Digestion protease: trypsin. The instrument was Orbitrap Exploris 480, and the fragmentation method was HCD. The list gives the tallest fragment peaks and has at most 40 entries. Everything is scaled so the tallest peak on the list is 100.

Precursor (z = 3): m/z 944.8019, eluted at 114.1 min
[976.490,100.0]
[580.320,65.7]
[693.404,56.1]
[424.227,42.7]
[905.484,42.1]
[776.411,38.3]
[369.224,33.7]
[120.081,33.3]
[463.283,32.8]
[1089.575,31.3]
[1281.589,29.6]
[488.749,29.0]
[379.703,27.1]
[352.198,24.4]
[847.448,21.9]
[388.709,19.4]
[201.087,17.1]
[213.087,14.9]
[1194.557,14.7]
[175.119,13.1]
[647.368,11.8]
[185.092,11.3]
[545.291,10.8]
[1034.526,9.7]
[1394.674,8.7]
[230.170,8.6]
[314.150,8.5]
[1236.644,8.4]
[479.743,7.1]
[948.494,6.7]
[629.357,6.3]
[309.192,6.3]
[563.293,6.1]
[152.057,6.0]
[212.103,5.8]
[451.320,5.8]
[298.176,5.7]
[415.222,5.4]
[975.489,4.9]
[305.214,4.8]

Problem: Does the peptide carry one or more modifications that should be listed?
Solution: Modified: yes (a TMTpro tag on the N-terminus and carbamidomethylation on C14).

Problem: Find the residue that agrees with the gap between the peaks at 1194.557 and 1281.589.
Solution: With a residue mass of 87.032, serine (S) matches the gap of 87.032.

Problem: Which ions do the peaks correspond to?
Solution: 175.119 -> y1 | 369.224 -> y3 | 580.320 -> y5 | 693.404 -> y6 | 905.484 -> y8 | 1034.526 -> y9 | 1194.557 -> y10 | 1281.589 -> y11 | 1394.674 -> y12 | 463.283 -> b2 | 647.368 -> b4 | 776.411 -> b5 | 847.448 -> b6 | 976.490 -> b7 | 1089.575 -> b8 | 1236.644 -> b9 | 352.198 -> y3-NH3 | 563.293 -> y5-NH3 | 629.357 -> b4-H2O | 948.494 -> a7 | 185.092 -> int(PS) | 201.087 -> int(EA) | 212.103 -> int(PN) | 213.087 -> int(PD) | 120.081 -> imm. F | 305.214 -> whole tag

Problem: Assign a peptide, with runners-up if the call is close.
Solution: (+304.21)-GTPSEAEIFTTLSC(+57.02)EPDIPNPPR (confident)

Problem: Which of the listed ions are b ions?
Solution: b2, b4, b5, b6, b7, b8 and b9.

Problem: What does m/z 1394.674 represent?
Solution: It is y12 at m/z 1394.674: the last 12 residues (LSCEPDIPNPPR), charge 1+.

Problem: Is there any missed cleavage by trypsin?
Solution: No missed sites.

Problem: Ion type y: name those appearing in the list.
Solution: y1, y3, y5, y6, y8, y9, y10, y11 and y12.